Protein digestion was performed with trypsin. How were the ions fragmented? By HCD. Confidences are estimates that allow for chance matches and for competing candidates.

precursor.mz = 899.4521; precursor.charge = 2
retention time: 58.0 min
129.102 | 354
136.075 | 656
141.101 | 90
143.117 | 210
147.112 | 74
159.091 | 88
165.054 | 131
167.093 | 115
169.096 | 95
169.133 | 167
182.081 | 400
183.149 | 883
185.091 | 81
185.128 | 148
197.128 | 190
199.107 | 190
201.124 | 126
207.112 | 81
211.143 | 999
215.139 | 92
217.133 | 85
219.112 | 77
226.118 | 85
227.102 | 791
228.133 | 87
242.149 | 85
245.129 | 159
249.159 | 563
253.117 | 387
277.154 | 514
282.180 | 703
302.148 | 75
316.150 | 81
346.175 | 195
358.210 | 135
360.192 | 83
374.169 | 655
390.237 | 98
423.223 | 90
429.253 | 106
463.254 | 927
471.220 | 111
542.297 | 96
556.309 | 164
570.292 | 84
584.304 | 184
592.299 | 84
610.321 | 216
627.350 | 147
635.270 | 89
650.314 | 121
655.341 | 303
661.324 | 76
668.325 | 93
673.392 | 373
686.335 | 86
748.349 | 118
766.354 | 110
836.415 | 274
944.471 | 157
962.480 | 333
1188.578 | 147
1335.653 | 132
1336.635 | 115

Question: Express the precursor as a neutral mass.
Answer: By the relation M = (m/z − 1.00728) × 2, M is 1796.890 Da.

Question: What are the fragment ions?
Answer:
182.081: y1 +Y
253.117: y2 +A
463.254: y4 +PL
610.321: y5 +F
836.415: y7 +PE
277.154: b2 +YI
390.237: b3 +L
592.299: b5 +SD
766.354: b7 +SS
962.480: b9 +PV
1188.578: b11 +PE
1335.653: b12 +F
748.349: b7-H2O
944.471: b9-H2O
249.159: a2
282.180: internal PLA
316.150: internal LSD
358.210: internal FPL
374.169: internal PEF
423.223: internal PVPE
471.220: internal PEFP
570.292: internal PVPEF
584.304: internal PEFPL
655.341: internal PEFPLA
136.075: imm. Y

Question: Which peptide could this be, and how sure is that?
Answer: YILSDSSPVPEFPLAY
Probability: 99%
Close rivals: none in contention

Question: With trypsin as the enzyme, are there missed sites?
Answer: No, none.

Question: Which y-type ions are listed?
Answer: y1, y2, y4, y5 and y7.